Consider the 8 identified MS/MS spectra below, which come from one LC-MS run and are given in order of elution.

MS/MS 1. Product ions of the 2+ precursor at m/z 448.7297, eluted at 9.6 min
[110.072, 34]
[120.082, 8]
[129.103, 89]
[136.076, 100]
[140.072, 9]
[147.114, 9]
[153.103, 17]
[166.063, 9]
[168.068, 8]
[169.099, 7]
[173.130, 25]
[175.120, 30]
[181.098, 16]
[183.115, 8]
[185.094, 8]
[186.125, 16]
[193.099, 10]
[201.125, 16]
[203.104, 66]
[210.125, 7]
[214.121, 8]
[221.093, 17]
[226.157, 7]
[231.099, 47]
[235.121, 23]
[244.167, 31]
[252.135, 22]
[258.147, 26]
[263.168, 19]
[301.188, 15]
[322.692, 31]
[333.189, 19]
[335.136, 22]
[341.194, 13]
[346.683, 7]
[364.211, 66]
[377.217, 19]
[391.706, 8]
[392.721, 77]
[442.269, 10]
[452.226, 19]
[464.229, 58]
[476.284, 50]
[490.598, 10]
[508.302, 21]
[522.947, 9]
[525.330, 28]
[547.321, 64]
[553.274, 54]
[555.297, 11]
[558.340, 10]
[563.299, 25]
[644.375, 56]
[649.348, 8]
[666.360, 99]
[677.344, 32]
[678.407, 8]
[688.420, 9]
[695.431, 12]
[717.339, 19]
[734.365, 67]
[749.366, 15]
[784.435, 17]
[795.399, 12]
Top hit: TELTYNR - 99%
Modifications: none
Precursor mass error: +5.5 ppm
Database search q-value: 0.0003
Source protein: Mitochondrial-processing peptidase subunit beta (DEACI_0968, A0A8S0W9E5)
Location: 360-366
Ions assigned:
- 136.076: imm Y
- 666.360: y5
- 203.104: a2
- 553.274: y4
- 231.099: b2
- 175.120: y1
- 452.226: y3
- 795.399: y6
Likely co-fragmented peptide: YGNVMASR (2+), giving b2 221.093, y3 333.189, b3 335.136, y4 464.229, y5 563.299, y6 677.344, y7 734.365

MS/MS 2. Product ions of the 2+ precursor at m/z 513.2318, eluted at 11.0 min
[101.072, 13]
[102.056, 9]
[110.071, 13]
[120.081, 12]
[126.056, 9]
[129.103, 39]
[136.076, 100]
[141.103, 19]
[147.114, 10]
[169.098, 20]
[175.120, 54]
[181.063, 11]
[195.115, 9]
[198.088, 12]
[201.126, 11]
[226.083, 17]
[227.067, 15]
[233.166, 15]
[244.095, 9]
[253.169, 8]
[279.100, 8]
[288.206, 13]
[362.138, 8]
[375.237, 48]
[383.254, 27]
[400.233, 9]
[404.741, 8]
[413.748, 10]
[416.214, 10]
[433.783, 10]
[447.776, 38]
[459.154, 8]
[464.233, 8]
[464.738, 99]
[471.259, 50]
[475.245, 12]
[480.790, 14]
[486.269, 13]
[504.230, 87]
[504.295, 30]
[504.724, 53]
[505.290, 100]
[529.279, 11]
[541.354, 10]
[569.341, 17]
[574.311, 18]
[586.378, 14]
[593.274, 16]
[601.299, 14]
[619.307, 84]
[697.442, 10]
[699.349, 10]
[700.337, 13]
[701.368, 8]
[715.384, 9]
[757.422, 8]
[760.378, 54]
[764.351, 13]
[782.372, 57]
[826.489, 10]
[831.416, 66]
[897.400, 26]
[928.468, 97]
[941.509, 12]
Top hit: QDYDESIR - 99%
Modifications: none
Precursor mass error: +2.8 ppm
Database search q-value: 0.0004
Source protein: Selenate reductase, YgfK subunit (DEACI_0297, A0A8S0Y4I8)
Location: 506-513
Ions assigned:
- 136.076: imm Y
- 504.230: precursor-H2O++
- 619.307: y5
- 782.372: y6
- 175.120: y1
- 504.724: precursor-NH3++
- 375.237: y3
- 897.400: y7
- 226.083: b2-H2O
- 227.067: b2-NH3
- 601.299: y5-H2O
- 486.269: y4-H2O
- 101.072: a1
- 288.206: y2
- 244.095: b2
- 102.056: imm E

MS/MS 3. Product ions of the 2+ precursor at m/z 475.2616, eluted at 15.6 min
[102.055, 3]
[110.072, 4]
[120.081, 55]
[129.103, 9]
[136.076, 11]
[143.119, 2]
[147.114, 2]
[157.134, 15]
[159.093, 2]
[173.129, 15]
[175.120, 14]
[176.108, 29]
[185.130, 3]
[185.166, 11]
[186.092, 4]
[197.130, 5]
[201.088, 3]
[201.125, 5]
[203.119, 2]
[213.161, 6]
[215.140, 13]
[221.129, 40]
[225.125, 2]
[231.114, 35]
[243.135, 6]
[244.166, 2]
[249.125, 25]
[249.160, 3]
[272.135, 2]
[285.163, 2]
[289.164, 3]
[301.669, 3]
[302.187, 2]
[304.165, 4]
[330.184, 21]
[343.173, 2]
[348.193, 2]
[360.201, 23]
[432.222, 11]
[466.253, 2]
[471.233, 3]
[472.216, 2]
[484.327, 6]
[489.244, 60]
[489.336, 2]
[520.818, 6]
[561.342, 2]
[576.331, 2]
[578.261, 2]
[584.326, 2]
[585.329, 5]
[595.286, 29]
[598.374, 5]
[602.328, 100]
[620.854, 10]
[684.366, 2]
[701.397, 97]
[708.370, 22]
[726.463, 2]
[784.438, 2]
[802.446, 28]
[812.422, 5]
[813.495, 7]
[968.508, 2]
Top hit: FTVIEANR - 99%
Modifications: none
Precursor mass error: +6.1 ppm
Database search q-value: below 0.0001
Source protein: Cytosolic protein (DEACI_0978, A0A8S0W9E1)
Location: 55-62
Ions assigned:
- 602.328: y5
- 701.397: y6
- 489.244: y4
- 120.081: imm F
- 221.129: a2
- 231.114: b2-H2O
- 802.446: y7
- 249.125: b2
- 360.201: y3
- 330.184: b3-H2O
- 173.129: internal TV-CO
- 175.120: y1
- 215.140: internal IE-CO
- 185.166: internal VI-CO
- 243.135: internal IE
- 213.161: internal VI
- 201.125: internal TV
- 471.233: y4-H2O
- 102.055: imm E
- 301.669: y5++
- 289.164: y2
- 201.088: internal EA
- 348.193: b3
- 343.173: y3-NH3
- 684.366: y6-NH3
- 225.125: internal IE-H2O
- 272.135: y2-NH3
- 466.253: precursor-H2O++
- 472.216: y4-NH3
- 784.438: y7-H2O
Likely co-fragmented peptide: AIAEGGLSKNPVLR (3+), giving b2 185.130, y4 484.327, y5 598.374, y6 726.463, y7 813.495

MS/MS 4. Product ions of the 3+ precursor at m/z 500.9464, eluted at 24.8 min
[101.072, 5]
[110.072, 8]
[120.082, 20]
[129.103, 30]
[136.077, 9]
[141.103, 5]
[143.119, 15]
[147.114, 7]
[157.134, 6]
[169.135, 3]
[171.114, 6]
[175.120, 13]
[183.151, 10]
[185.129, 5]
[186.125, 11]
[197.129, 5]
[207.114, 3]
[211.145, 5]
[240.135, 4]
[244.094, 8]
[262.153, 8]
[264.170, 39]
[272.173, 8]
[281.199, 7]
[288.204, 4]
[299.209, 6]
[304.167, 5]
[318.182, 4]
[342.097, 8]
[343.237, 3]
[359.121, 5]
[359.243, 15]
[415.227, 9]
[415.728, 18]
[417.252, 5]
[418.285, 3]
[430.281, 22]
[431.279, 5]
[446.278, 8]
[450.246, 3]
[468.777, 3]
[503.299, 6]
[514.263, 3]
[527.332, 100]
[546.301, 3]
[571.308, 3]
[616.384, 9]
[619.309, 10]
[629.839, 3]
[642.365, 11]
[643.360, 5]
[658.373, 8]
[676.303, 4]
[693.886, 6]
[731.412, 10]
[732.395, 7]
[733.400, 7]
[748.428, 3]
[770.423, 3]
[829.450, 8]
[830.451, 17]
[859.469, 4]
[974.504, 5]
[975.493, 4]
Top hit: GKLFGLDQDPAAIR - 99%
Modifications: none
Precursor mass error: +5.2 ppm
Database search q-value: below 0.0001
Source protein: Ribosomal RNA small subunit methyltransferase H (rsmH, A0A8S0XCW9)
Location: 112-125
Ions assigned:
- 527.332: y5
- 264.170: y5++
- 430.281: y4
- 120.082: imm F
- 359.243: y3
- 143.119: internal GL-CO
- 175.120: y1
- 186.125: b2
- 642.365: y6
- 731.412: b7
- 616.384: b6
- 446.278: b4
- 244.094: internal DQ
- 281.199: b3-H2O
- 503.299: b5
- 157.134: internal AI-CO
- 171.114: internal GL
- 299.209: b3
- 185.129: internal AI
- 101.072: imm Q
- 359.121: internal DQD
- 141.103: b3-H2O++
- 974.504: b9
- 318.182: internal LFG
- 240.135: internal PAA
- 288.204: y2
- 859.469: b8
- 418.285: a4
- 770.423: y7

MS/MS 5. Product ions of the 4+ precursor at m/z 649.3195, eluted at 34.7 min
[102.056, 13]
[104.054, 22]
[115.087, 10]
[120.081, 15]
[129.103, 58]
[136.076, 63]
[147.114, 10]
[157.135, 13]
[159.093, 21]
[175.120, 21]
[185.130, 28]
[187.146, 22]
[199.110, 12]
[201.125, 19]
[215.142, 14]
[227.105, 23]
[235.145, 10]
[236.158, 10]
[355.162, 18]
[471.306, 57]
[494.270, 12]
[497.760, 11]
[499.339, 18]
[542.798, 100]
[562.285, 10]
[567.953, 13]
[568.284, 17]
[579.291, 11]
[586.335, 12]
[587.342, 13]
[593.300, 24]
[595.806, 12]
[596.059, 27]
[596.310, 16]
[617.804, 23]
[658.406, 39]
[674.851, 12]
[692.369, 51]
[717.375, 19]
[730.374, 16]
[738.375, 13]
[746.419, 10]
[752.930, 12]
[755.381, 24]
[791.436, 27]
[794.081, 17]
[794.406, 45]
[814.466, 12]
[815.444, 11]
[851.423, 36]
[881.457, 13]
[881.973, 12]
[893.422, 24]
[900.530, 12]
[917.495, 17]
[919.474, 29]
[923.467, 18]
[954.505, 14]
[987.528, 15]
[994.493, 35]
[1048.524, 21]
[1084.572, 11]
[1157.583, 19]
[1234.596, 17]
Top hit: YKGLGEMNPEQLWETTMDPAKR - 90%
Modifications: none
Precursor mass error: +7.1 ppm
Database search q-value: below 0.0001
Source protein: DNA gyrase subunit B (gyrB, A0A8S0WL58)
Location: 609-630
Ions assigned:
- 136.076: imm Y
- 471.306: y4
- 851.423: y14++
- 919.474: y8
- 893.422: b8
- 617.804: y10++
- 104.054: imm M
- 1048.524: y9
- 175.120: y1
- 159.093: imm W
- 717.375: y6
- 355.162: internal PEQ
- 568.284: y14+++ 13C
- 1234.596: y10
- 102.056: imm E
- 738.375: y12++
- 567.953: y14+++
- 586.335: y5
- 236.158: y4++
Likely co-fragmented peptide: LIHEFDPAAYVVTMDVK (3+), giving y1 147.114, y5 593.300, y6 692.369, b6 755.381, y7 791.436, b8 923.467, y8 954.505

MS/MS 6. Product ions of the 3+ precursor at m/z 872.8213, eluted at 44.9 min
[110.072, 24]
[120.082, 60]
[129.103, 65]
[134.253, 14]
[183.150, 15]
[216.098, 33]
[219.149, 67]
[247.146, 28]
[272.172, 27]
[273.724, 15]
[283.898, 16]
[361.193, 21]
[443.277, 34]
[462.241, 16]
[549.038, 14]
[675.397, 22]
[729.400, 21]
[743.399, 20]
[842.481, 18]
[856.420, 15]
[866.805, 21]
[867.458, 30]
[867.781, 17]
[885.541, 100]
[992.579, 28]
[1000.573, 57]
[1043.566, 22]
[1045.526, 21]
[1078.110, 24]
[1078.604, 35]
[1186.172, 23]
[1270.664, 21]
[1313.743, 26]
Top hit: FVNTPGAEKVFLAELDPLSSLQLK - 90%
Modifications: none
Precursor mass error: +8.0 ppm
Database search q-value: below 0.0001
Source protein: Lipoprotein localisation LolA/LolB/LppX (DEACI_1622, A0A8S0W7N6)
Location: 109-132
Ions assigned:
- 885.541: y8
- 219.149: a2
- 129.103: y1-H2O
- 120.082: imm F
- 1000.573: y9
- 1078.604: y20++ 13C
- 443.277: y8++
- 216.098: internal NT
- 247.146: b2
- 992.579: y18-NH3++
- 1313.743: y12
- 1078.110: y20++
- 675.397: y6
- 1043.566: b10
- 866.805: precursor-H2O+++
- 361.193: b3
- 743.399: b14-H2O++
- 462.241: b4

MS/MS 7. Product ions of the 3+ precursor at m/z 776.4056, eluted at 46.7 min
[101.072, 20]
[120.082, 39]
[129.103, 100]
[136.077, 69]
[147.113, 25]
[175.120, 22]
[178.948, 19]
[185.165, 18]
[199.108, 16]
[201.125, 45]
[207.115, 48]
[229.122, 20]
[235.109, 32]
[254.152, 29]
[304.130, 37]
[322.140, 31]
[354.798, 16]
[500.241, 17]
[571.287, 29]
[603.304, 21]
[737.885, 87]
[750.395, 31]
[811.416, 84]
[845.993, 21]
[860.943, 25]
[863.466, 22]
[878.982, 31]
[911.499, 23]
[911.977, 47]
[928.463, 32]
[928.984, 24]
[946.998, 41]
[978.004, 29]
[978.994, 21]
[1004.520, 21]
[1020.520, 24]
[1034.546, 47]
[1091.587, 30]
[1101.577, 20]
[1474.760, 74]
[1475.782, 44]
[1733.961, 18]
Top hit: YASLATVFPDAAEKLFEVAER - 90%
Modifications: none
Precursor mass error: +4.5 ppm
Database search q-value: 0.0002
Source protein: Pyruvate:ferredoxin oxidoreductase (DEACI_1074, A0A8S0WWS8)
Location: 1139-1159
Ions assigned:
- 737.885: y13++
- 811.416: y14++
- 1474.760: y13
- 136.077: imm Y
- 207.115: a2
- 201.125: internal SL
- 946.998: y17++
- 120.082: imm F
- 304.130: b3-H2O
- 235.109: b2
- 322.140: b3
- 860.943: y15++
- 863.466: y7
- 175.120: y1
- 603.304: y5
- 229.122: y4-NH3++

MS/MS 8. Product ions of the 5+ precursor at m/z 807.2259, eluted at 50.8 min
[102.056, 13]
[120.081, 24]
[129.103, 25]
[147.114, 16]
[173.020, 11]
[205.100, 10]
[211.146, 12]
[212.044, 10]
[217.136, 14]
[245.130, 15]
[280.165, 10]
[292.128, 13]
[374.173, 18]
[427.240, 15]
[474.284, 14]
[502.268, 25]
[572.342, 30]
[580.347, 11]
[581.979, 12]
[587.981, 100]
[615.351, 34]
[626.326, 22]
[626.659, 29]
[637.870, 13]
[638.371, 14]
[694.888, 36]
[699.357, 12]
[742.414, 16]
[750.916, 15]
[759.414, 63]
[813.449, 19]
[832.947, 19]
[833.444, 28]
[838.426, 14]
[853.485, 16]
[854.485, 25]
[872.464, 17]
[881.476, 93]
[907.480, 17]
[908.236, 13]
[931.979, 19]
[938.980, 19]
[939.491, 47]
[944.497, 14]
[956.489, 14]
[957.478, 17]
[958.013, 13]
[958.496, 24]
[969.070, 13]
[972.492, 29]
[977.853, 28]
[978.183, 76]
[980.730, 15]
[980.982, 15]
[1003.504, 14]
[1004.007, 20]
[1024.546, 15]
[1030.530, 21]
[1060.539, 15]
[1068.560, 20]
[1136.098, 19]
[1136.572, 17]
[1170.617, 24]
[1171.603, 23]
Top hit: FGSPLITNDGVTIAREIELEDPFENMGAQLVKEVATK - 90%
Modifications: none
Precursor mass error: +9.2 ppm
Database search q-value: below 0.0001
Source protein: Chaperonin GroEL (groEL, A0A8S0XW11)
Location: 43-79
Ions assigned:
- 587.981: y16+++
- 881.476: y16++
- 978.183: y26+++ 13C
- 759.414: y14++
- 694.888: y13++
- 615.351: b6
- 572.342: y11++
- 626.659: y17+++ 13C
- 977.853: y26+++
- 833.444: y15++ 13C
- 129.103: y1-H2O
- 502.268: b5
- 120.081: imm F
- 626.326: y17+++
- 1004.007: y18++ 13C
- 832.947: y15++
- 938.980: y17++
- 1136.098: b21++
- 374.173: internal PFE
- 872.464: y16-H2O++
- 147.114: y1
- 245.130: internal PF
- 217.136: internal PF-CO
- 638.371: y12++ 13C
- 1003.504: y18++
- 637.870: y12++
- 102.056: imm E
- 292.128: b3
- 211.146: internal PL
- 205.100: b2

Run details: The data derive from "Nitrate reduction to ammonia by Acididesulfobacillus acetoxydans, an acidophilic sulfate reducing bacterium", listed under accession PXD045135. Organism of origin: Acididesulfobacillus acetoxydans. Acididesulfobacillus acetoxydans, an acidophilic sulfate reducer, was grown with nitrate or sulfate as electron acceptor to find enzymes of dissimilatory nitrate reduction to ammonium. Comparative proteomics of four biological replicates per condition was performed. Sample conditions: strain: DSM 29876; material: cells; medium: anoxic basal medium with glycerol and yeast extract; time: mid-exponential phase; treatment: nitrate as electron acceptor (20 mM nitrate). Proteins were digested with trypsin. For these measurements the instrument was Orbitrap Exploris 480 and fragmentation was done by HCD.